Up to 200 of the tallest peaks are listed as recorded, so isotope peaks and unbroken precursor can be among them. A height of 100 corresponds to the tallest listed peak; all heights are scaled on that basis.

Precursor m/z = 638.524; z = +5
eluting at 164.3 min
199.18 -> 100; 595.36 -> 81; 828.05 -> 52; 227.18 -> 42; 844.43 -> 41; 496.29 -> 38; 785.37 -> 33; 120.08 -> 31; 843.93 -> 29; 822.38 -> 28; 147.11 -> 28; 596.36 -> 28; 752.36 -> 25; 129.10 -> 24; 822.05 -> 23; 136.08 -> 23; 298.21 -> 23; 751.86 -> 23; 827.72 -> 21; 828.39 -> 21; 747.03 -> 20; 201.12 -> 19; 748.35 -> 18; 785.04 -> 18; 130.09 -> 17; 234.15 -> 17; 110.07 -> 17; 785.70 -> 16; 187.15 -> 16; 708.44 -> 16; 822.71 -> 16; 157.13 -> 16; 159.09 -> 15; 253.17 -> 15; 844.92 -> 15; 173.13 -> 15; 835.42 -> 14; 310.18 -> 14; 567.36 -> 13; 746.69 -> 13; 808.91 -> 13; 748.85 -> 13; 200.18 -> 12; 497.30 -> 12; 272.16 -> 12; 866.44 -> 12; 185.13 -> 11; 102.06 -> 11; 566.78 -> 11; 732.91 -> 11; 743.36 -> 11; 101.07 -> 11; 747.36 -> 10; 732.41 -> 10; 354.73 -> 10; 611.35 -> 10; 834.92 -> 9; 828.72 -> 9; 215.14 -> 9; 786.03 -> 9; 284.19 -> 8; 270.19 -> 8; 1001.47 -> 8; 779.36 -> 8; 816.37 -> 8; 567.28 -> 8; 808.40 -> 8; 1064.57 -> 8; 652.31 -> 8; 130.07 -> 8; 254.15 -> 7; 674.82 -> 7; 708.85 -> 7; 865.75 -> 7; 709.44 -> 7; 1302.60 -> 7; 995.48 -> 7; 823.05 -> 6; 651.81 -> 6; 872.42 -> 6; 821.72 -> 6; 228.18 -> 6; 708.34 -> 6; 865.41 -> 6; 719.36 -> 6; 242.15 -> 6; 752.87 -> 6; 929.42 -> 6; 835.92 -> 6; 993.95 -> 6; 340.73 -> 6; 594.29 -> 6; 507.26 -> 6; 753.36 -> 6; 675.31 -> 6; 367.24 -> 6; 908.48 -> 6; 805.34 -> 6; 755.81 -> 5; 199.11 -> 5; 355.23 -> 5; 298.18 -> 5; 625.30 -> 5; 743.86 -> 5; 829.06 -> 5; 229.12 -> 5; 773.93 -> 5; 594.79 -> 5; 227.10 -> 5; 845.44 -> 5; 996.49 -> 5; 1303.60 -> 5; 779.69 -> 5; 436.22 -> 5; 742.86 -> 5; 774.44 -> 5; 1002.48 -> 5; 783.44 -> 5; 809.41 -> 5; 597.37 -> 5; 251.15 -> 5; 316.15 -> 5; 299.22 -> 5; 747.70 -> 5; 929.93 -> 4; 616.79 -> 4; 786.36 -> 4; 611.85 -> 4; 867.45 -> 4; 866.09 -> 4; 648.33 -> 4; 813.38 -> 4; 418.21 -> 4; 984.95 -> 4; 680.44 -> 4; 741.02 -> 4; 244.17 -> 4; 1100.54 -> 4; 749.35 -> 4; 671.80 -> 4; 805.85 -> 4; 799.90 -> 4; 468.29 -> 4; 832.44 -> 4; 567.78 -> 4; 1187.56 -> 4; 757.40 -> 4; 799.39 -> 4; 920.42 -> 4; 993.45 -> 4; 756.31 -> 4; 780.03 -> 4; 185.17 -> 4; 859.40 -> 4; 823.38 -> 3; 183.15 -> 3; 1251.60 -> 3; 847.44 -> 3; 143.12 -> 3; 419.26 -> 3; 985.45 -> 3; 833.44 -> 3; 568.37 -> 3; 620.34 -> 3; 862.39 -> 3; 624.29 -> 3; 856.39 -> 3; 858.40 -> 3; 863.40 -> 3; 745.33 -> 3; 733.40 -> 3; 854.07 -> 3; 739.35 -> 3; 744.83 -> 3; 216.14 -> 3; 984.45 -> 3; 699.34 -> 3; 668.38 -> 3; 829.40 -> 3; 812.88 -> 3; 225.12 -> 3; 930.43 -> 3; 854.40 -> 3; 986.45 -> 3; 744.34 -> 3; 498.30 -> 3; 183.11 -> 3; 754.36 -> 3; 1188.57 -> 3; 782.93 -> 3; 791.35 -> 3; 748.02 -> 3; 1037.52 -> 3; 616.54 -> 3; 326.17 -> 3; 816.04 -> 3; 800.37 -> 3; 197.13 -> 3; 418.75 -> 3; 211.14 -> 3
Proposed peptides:
  LRPEVLQDLRENTEFTDHELQEWYK [99%]
Share of listed intensity explained: 45% | Cleavages seen: 19 of 24 | Source protein: Hippocalcin-like protein 1 (HPCAL1, P37235) | Position in protein: 8-32 | Species: Homo sapiens | Measured neutral mass: 3187.584 Da | Order not shown by the fragments: L1-R2, P3-E4, L9-E11, E22-W23
Matched peaks:
  101.07 imm Q
  102.06 imm E
  110.07 imm H
  120.08 imm F
  129.10 y1-H2O
  130.09 y1-NH3
  136.08 imm Y
  147.11 y1
  159.09 imm W
  253.17 b2-NH3
  270.19 b2
  298.18 b5++
  310.18 y2
  326.17 int. PEV
  354.73 b6++
  355.23 b6++ iso1
  418.75 b7++
  468.29 a4
  496.29 b4
  497.30 b4 iso1
  566.78 y8++
  567.28 y8++ iso1
  567.36 a5
  567.78 y8++ iso2
  568.37 a5 iso1
  595.36 b5
  596.36 b5 iso1
  597.37 b5 iso2
  624.29 y9++
  625.30 y4
  674.82 y10++
  708.44 b6
  709.44 b6 iso1
  732.41 b12++
  732.91 b12++ iso1
  733.40 b12++ iso2
  739.35 y11-H2O++
  746.69 y17+++
  747.03 y17+++ iso1
  747.36 y17+++ iso2
  747.70 y17+++ iso3
  748.35 y11++
  748.85 y11++ iso1
  749.35 y11++ iso2
  753.36 y5
  754.36 y5 iso1
  773.93 b13-H2O++
  782.93 b13++
  785.04 y18+++
  785.37 y18+++ iso1
  785.70 y18+++ iso2
  786.03 y18+++ iso3
  812.88 y12++
  813.38 y12++ iso1
  827.72 y19+++
  828.05 y19+++ iso1
  828.39 y19+++ iso2
  828.72 y19+++ iso3
  847.44 b14++
  865.41 y20+++
  865.75 y20+++ iso1
  866.09 y20+++ iso2
  866.44 y6
  920.42 y14++
  995.48 y7
  996.49 y7 iso1

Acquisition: Organism(s): Homo sapiens. Recorded for this sample: method: Q Exactive, LC-MS/MS. Protease: trypsin. Fragmentation type: HCD.